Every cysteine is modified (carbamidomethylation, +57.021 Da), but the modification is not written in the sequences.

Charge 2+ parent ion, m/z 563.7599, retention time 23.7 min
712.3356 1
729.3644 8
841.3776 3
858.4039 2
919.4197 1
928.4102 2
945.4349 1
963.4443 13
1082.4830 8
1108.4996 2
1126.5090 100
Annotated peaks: 729.36 [b6], 858.40 [b7], 945.43 [b8], 712.34 [b6-NH3], 841.38 [b7-NH3], 928.41 [b8-NH3], 1126.51 [parent]
Matches:
1. TARREDESY (90%)
Modified residues: none
Monoisotopic mass: 1125.5051 Da
Precursor mass error: +0.2 ppm
Bond coverage: 3 of 8
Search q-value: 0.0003
Source protein: Exosome complex component 10 (EXOSC10, Q01780)
Location: 520-528
Measured neutral mass: 1125.505 Da
Residues whose order the peaks leave open: T1-D6

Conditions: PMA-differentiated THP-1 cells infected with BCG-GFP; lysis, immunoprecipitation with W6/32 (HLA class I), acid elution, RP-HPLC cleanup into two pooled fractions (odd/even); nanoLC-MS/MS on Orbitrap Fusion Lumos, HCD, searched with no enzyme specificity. Recorded for this sample: organism: Homo sapiens infected with Mycobacterium bovis BCG; strain: THP-1; material: macrophage-like cells (PMA-differentiated); treatment: infection with BCG-GFP; extract: HLA class I-bound peptides (W6/32 immunoprecipitation); fraction: pooled odd HPLC fractions. The peptides were not produced by a protease digestion step. Source instrument: Orbitrap Fusion Lumos.